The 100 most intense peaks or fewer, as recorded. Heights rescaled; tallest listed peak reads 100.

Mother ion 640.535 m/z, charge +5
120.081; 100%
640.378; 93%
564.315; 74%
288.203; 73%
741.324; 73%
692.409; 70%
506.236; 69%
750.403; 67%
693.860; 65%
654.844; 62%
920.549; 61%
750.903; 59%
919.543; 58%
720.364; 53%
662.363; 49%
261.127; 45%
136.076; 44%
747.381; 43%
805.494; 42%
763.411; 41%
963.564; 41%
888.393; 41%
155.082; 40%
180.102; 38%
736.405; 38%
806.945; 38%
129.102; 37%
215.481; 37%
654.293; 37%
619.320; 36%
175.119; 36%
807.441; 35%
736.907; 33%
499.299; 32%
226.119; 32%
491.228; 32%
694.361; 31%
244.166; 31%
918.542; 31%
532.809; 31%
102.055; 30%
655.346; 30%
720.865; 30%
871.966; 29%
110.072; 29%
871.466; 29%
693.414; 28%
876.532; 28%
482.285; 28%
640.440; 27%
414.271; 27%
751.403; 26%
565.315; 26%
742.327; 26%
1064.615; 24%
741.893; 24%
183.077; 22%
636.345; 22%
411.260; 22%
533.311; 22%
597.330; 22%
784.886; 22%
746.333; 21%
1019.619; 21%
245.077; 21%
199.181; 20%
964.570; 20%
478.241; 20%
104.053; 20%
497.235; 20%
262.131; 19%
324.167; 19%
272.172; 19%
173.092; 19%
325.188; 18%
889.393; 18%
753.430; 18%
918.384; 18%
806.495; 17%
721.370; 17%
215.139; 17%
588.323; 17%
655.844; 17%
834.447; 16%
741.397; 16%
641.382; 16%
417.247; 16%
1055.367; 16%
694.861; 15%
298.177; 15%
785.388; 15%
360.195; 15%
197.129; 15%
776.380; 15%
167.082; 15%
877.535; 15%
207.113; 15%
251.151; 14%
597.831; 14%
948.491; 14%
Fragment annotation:
102.055,a1
104.053,imm(M)
110.072,imm(H)
120.081,imm(F)
173.092,a2
175.119,y1
183.077,b2-H2O
245.077,internal DE
251.151,internal HI
288.203,y2
298.177,internal PSI
324.167,internal SVH
411.260,internal PSIL
417.247,y3
482.285,y8²⁺
506.236,b5-H2O
532.809,y9²⁺
533.311,y9²⁺ iso1
564.315,y4
565.315,y4 iso1
588.323,y10-H2O²⁺
597.330,y10²⁺
597.831,y10²⁺ iso1
619.320,b6-H2O
654.844,y11²⁺
655.346,y11²⁺ iso1
655.844,y11²⁺ iso2
692.409,y5
693.414,y5 iso1
693.860,b13-H2O²⁺
694.361,b13-H2O²⁺ iso1
694.861,b13-H2O²⁺ iso2
720.364,y12²⁺
720.865,y12²⁺ iso1
721.370,y12²⁺ iso2
747.381,b7-H2O
750.403,b14-H2O²⁺
750.903,b14-H2O²⁺ iso1
751.403,b14-H2O²⁺ iso2
784.886,y13²⁺
785.388,y13²⁺ iso1
805.494,y6
806.495,y6 iso1
806.945,b15-H2O²⁺
807.441,b15-H2O²⁺ iso1
871.466,b16-H2O²⁺
871.966,b16-H2O²⁺ iso1
876.532,y7
877.535,y7 iso1
963.564,y8
964.570,y8 iso1
1064.615,y9
Ranked matches:
1. EASVHIQLEGRPSILEMDETSALKFEIR [99%]
Modifications: none
Backbone bonds with an ion: 13 of 27
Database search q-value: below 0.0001
Organism: Homo sapiens
Measured neutral mass: 3197.639 Da
Order taken from the database: E1-L15
Likely co-fragmented peptide: GDPQVYEELFSYSC(cam)PK/3 at m/z 640.29, with y2 244.166, y4 491.228, b5 497.235, y5 654.293, y6 741.324, y7 888.393, b8 918.384

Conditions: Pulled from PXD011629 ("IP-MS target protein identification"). Sample details: material: SDS-PAGE gel band of immunoprecipitate; treatment: immunoprecipitation with monoclonal antibody; extract: antibody pull-down, in-gel digest. The protease here was trypsin. The fragmentation method was HCD.